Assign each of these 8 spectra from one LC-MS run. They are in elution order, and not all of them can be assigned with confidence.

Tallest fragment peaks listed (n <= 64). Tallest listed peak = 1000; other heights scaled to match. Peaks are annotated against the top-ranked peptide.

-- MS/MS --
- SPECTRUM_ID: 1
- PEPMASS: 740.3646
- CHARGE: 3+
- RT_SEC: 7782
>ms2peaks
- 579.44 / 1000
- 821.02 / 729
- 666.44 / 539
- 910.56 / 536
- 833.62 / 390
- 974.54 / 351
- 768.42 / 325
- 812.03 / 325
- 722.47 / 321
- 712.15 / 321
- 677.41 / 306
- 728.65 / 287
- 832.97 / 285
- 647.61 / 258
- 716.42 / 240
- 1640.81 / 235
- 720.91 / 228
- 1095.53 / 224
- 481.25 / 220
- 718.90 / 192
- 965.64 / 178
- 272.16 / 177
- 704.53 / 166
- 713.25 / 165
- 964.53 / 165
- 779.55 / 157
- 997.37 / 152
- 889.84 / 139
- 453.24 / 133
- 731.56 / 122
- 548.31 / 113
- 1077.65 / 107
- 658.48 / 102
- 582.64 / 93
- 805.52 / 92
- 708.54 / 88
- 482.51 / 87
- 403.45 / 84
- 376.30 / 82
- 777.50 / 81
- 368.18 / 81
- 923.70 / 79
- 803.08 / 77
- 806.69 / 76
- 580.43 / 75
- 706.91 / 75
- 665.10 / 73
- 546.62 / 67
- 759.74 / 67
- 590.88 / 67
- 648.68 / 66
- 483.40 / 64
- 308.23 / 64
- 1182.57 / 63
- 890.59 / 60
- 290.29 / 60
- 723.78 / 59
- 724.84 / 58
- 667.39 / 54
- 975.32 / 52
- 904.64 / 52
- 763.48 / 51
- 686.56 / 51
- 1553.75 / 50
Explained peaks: 272.16 -> y2 +PR, 482.51 -> y4 +PI, 579.44 -> y5 +P, 290.29 -> y5^2+, 666.44 -> y6 +S, 779.55 -> y7 +L, 923.70 -> y9 +GS, 704.53 -> b4, 964.53 -> b6 +PY, 1095.53 -> b7 +M, 548.31 -> b7^2+, 1182.57 -> b8 +S, 677.41 -> b10^2+ +NG, 720.91 -> b11^2+ +S, 1553.75 -> b12 +L, 777.50 -> b12^2+, 1640.81 -> b13 +S, 821.02 -> b13^2+, 974.54 -> b16^2+ +PPI, 453.24 -> y9-H2O^2+, 712.15 -> b11-H2O^2+, 768.42 -> b12-H2O^2+, 812.03 -> b13-H2O^2+, 965.64 -> b16-H2O^2+, 580.43 -> y5 13C, 667.39 -> y6 13C
ID: (tmt)-MNNDPYMSNGSLSPPIPR
Confidence: very strong
Modified residues: a TMT 6/10/11-plex tag on the N-terminus | Precursor error: +0.3 ppm | Peptide ends: one end was not made by the enzyme

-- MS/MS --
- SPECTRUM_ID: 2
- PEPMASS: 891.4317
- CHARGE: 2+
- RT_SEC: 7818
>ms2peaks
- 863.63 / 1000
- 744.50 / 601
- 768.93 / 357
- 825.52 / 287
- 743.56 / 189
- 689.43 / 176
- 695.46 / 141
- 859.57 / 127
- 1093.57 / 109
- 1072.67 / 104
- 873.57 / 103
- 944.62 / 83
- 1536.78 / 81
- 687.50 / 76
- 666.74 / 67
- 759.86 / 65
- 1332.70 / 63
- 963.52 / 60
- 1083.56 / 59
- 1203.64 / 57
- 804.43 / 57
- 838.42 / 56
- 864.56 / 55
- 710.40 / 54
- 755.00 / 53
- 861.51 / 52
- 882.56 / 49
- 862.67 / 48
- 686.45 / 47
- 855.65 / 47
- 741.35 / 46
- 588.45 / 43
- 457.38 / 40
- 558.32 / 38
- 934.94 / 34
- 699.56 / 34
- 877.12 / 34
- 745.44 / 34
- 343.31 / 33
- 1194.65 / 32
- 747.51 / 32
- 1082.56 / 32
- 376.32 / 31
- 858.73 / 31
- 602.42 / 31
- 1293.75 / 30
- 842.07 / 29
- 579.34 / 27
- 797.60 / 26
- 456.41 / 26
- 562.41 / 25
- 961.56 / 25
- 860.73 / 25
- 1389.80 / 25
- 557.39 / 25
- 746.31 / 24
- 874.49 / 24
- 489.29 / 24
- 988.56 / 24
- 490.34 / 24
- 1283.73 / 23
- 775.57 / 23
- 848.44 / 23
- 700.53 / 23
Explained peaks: 579.34 -> y5, 710.40 -> y6 +M, 838.42 -> y7 +Q, 1093.57 -> y10 +PSA, 1194.65 -> y11 +T, 588.45 -> b3 +(tmt)-TQE, 689.43 -> b4 +T, 873.57 -> b6 +PS, 944.62 -> b7 +A, 1072.67 -> b8 +Q, 1203.64 -> b9 +M, 1332.70 -> b10 +E, 1389.80 -> b11 +G, 1536.78 -> b12 +F, 376.32 -> y3-NH3, 562.41 -> y5-NH3, 855.65 -> b6-H2O, 882.56 -> prec-H2O^2+, 874.49 -> b6 13C
ID: (tmt)-TQETPSAQMEGFLN
Confidence: very strong
Modified residues: a TMT 6/10/11-plex tag on the N-terminus | Precursor error: -0.9 ppm | Peptide ends: one end was not made by the enzyme

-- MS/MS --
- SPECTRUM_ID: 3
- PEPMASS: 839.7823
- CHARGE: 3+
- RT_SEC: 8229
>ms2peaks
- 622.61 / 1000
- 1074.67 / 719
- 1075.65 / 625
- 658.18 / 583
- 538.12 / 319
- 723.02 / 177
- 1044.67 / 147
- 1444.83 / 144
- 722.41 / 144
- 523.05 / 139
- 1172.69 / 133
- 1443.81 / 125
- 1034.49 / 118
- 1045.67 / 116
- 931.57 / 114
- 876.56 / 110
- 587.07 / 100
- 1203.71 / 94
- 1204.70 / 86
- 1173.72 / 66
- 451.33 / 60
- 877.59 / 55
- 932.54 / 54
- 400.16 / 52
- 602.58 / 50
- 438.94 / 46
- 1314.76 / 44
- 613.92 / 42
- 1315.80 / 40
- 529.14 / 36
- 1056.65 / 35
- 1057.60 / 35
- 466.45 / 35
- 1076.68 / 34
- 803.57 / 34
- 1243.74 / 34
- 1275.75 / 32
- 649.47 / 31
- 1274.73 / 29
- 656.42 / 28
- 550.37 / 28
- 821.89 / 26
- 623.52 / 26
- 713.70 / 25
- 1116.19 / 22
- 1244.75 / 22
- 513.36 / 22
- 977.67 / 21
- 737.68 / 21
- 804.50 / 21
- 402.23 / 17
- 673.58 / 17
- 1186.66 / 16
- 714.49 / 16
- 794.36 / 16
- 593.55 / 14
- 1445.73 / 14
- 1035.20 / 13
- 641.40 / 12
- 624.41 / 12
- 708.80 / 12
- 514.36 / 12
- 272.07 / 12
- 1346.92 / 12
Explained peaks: 451.33 -> y3 +YIR, 550.37 -> y4 +V, 876.56 -> y7 +PTQ, 438.94 -> y7^2+, 977.67 -> y8 +T, 1074.67 -> y9 +P, 538.12 -> y9^2+, 1203.71 -> y10 +E, 602.58 -> y10^2+, 1274.73 -> y11 +A, 737.68 -> y13^2+ +QA, 656.42 -> b4, 803.57 -> b5 +F, 1044.67 -> b7 +QI, 523.05 -> b7^2+, 1172.69 -> b8 +Q, 587.07 -> b8^2+, 1243.74 -> b9 +A, 622.61 -> b9^2+, 1314.76 -> b10 +A, 658.18 -> b10^2+, 1443.81 -> b11 +E, 722.41 -> b11^2+, 1034.49 -> b17^2+, 1056.65 -> y9-H2O, 931.57 -> b6 or y16^2+, 804.50 -> b5 13C, 877.59 -> y7 13C, 1045.67 -> b7 13C, 1173.72 -> b8 13C, 1204.70 -> y10 13C, 1244.75 -> b9 13C, 1315.80 -> b10 13C
ID: (tmt)-PSQNFQIQAAEPTPTQVYIR
Confidence: very strong
Modified residues: a TMT 6/10/11-plex tag on the N-terminus | Precursor error: +1.0 ppm

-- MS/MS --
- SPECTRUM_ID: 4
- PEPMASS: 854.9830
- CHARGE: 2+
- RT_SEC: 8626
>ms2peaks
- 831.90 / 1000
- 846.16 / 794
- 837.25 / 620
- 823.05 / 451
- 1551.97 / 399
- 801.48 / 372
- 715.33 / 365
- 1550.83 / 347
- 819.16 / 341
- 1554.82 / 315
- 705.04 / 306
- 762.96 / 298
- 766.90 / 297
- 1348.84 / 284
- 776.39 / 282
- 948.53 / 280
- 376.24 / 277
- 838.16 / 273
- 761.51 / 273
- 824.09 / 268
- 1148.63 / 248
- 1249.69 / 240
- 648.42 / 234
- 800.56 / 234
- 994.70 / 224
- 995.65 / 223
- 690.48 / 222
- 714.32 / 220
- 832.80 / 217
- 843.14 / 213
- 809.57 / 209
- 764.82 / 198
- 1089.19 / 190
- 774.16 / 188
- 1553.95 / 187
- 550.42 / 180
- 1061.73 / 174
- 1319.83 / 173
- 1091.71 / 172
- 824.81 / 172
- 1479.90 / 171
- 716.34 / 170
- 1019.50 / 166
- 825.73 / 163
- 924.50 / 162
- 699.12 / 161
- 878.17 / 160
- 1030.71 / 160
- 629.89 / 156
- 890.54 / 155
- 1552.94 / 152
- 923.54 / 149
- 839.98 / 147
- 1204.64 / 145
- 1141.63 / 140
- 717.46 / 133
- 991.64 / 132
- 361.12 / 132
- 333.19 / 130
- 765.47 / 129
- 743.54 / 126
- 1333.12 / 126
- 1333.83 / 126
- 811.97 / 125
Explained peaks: 376.24 -> y1 +K(tmt), 690.48 -> y4 +SLN, 948.53 -> y6 +EE, 1061.73 -> y7 +L, 1148.63 -> y8 +S, 1249.69 -> y9 +T, 1348.84 -> y10 +V, 361.12 -> b1 +(tmt)-M, 648.42 -> b4 +VTS, 761.51 -> b5 +L, 890.54 -> b6 +E, 1019.50 -> b7 +E, 1333.83 -> b10 +SLN, 743.54 -> b5-H2O, 333.19 -> a1, 846.16 -> prec-H2O^2+
ID: (tmt)-MVTSLEESLNK(tmt)
Confidence: very strong
Modified residues: a TMT 6/10/11-plex tag on the N-terminus and a TMT 6/10/11-plex tag on K11 | Precursor error: +1.9 ppm | Peptide ends: one end was not made by the enzyme

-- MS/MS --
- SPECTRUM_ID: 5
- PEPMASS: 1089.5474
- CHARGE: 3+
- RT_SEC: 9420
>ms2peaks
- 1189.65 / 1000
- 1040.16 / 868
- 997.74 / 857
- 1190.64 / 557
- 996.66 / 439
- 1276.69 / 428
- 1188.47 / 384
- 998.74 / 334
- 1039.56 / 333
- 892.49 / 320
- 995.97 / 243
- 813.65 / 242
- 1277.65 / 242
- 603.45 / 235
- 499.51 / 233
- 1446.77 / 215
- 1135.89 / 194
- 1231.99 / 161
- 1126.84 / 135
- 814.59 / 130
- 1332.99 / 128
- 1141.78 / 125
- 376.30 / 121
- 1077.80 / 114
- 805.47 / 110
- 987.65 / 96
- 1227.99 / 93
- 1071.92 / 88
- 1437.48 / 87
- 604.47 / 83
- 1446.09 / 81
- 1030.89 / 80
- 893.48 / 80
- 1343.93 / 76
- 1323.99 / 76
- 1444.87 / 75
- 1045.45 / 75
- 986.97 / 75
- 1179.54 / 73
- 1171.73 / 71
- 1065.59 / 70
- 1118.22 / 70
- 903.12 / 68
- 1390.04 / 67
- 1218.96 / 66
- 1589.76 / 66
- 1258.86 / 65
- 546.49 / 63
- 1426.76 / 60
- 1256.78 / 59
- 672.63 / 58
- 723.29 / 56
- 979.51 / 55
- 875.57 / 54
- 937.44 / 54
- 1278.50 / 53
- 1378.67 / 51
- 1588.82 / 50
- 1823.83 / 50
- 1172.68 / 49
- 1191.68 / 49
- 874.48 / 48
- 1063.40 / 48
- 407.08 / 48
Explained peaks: 376.30 -> y1 +K(tmt), 546.49 -> y3 +GI, 603.45 -> y4 +G, 813.65 -> y6 +PL, 997.74 -> y8 +PS, 499.51 -> y8^2+, 1141.78 -> y10 +GS, 1256.78 -> y11 +D, 1343.93 -> y12 +S, 672.63 -> y12^2+, 1444.87 -> y13 +T, 995.97 -> y18^2+, 1039.56 -> y19^2+ +S, 1188.47 -> y22^2+ +PSI, 1231.99 -> y23^2+ +S, 805.47 -> b5, 892.49 -> b6 +S, 1189.65 -> b9 +PSI, 1276.69 -> b10 +S, 1588.82 -> b13 +PNT, 1135.89 -> b20^2+, 1227.99 -> b22^2+ +PS, 1332.99 -> b24^2+ +PL, 1446.09 -> b27^2+ +GGI, 1426.76 -> y13-H2O, 1030.89 -> y19-H2O^2+, 874.48 -> b6-H2O, 1171.73 -> b9-H2O, 903.12 -> b15-H2O^2+, 1126.84 -> b20-H2O^2+, 1437.48 -> b27-H2O^2+, 814.59 -> y6 13C, 893.48 -> b6 13C, 998.74 -> y8 13C, 1190.64 -> b9 13C, 1277.65 -> b10 13C
ID: (tmt)-MQN(deam)NSSPSISPNTSFTSDGSPSPLGGIK(tmt)
Confidence: weak
Other contenders: (tmt)-MQ(deam)NNSSPSISPNTSFTSDGSPSPLGGIK(tmt) (very weak); (tmt)-MQNN(deam)SSPSISPNTSFTSDGSPSPLGGIK(tmt) (very weak)
Positional isomers that this scan does not fully resolve.

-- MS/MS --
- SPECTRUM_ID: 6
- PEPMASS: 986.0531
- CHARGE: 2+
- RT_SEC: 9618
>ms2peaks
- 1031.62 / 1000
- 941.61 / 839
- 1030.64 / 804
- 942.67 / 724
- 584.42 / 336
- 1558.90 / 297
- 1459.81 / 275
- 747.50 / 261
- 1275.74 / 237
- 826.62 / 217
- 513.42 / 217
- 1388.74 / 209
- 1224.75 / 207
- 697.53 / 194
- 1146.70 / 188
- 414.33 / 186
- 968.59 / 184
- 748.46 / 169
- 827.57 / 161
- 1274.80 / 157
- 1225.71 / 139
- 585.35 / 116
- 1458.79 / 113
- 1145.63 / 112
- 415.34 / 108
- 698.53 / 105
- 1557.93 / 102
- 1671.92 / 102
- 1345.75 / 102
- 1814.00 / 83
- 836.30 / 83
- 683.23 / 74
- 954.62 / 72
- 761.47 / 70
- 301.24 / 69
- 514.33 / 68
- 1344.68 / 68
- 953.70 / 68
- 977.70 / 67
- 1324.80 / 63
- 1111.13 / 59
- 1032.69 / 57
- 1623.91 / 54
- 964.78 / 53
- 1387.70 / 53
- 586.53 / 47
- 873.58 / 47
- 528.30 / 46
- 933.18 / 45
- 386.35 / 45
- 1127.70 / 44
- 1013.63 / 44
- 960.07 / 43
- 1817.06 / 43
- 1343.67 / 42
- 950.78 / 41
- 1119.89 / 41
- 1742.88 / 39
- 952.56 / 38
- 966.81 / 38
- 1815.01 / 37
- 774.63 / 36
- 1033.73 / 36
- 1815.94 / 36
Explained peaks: 747.50 -> y7, 1030.64 -> y10 +PAD, 1145.63 -> y11 +N(deam), 1274.80 -> y12 +E, 1387.70 -> y13 +I, 1458.79 -> y14 +A, 1557.93 -> y15 +V, 836.30 -> y16^2+ +I, 301.24 -> b1 +(tmt)-A, 414.33 -> b2 +I, 513.42 -> b3 +V, 584.42 -> b4 +A, 697.53 -> b5 +I, 826.62 -> b6 +E, 941.61 -> b7 +N(deam), 1224.75 -> b10 +PAD, 1013.63 -> y10-NH3, 1127.70 -> y11-H2O, 386.35 -> a2, 514.33 -> b3 13C, 585.35 -> b4 13C, 698.53 -> b5 13C, 1225.71 -> b10 13C
ID: (tmt)-AIVAIEN(deam)PADVSVISSR
Confidence: very strong
Modified residues: a TMT 6/10/11-plex tag on the N-terminus and deamidation on N7 | Precursor error: +1.5 ppm

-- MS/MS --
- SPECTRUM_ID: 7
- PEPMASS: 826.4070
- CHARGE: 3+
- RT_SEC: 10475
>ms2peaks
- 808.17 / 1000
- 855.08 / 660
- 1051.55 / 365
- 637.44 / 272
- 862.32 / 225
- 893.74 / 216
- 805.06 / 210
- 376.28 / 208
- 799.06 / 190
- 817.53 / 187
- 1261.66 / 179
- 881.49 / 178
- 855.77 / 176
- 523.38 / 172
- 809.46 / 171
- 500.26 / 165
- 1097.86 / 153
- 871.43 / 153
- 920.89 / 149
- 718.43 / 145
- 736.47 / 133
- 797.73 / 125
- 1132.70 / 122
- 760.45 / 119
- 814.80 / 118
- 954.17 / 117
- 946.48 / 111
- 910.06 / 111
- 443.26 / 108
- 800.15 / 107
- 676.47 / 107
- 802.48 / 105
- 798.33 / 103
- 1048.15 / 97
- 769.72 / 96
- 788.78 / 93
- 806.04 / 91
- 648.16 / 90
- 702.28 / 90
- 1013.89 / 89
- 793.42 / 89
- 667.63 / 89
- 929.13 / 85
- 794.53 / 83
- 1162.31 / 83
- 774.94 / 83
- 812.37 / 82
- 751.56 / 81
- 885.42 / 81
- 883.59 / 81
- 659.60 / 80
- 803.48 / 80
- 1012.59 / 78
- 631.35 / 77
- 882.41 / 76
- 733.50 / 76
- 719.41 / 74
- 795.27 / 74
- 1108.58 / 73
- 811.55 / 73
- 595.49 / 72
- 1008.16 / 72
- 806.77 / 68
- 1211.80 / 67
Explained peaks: 376.28 -> y1 +K(tmt), 523.38 -> y2 +F, 637.44 -> y3 +N, 736.47 -> y4 +V, 883.59 -> y5 +M(ox), 1012.59 -> y6 +E, 946.48 -> b7, 1132.70 -> b9 +SV, 1261.66 -> b10 +E, 631.35 -> b10^2+, 733.50 -> b12^2+ +GF, 871.43 -> b14^2+ +EM(ox), 920.89 -> b15^2+ +V, 1051.55 -> b17^2+ +NF
ID: (tmt)-WASEN(deam)GASVEGFEM(ox)VNFK(tmt)
Confidence: moderate

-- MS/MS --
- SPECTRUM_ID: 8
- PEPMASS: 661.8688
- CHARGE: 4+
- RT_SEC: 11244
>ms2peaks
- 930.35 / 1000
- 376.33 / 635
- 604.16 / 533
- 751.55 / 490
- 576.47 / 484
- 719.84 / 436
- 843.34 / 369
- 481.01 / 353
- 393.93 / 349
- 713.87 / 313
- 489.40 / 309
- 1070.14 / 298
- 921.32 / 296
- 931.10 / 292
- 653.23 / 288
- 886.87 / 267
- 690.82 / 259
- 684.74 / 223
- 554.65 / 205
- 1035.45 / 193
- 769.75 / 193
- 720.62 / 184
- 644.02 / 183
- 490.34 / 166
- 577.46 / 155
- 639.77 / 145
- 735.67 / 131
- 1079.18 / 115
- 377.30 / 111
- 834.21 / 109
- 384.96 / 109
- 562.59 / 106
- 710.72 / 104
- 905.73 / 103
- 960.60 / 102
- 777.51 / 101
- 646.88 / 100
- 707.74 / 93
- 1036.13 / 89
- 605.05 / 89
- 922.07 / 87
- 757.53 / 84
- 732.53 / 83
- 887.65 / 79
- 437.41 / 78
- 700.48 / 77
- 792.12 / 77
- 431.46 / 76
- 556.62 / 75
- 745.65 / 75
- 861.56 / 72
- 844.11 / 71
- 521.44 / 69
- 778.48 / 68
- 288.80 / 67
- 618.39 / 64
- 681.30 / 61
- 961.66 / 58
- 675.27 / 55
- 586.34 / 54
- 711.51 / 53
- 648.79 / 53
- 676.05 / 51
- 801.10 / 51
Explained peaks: 376.33 -> y1 +K(tmt), 489.40 -> y2 +I, 576.47 -> y3 +S, 288.80 -> y3^2+, 393.93 -> y5^2+ +PL, 437.41 -> y6^2+ +S, 648.79 -> y10^2+, 684.74 -> y11^2+ +A, 719.84 -> y12^2+ +A, 769.75 -> y13^2+ +V, 843.34 -> y14^2+ +F, 562.59 -> y14^3+, 618.39 -> b3 +(tmt)-FIQ, 861.56 -> b5 +EN, 960.60 -> b6 +V, 732.53 -> b11^2+, 801.10 -> b12^2+ +H, 886.87 -> b14^2+ +NG, 930.35 -> b15^2+ +S, 1035.45 -> b17^2+ +PL, 792.12 -> b12-H2O^2+, 577.46 -> y3 13C, 961.66 -> b6 13C
ID: (tmt)-FIQENVFVAAN(deam)HNGSPLSIK(tmt)
Confidence: weak
Other contenders: (tmt)-FIQENVFVAANHN(deam)GSPLSIK(tmt) (weak)
Positional isomers that this scan does not fully resolve.

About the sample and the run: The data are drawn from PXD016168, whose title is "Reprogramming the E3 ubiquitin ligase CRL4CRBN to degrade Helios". Sampled organism(s): Homo sapiens. Sample details: run type: fraction series; strain: Jurkat; material: cells; health: T-cell acute lymphoblastic leukemia cell line; time: 4 hours; tmt channels: vehicle (DMSO) x3, ALV1 1 µM, ALV2 1 µM; fraction: 13. The sample was digested using trypsin. Data were collected with CID fragmentation on Orbitrap Fusion Lumos. Low-resolution MS/MS; allow 0.5 m/z on fragment masses.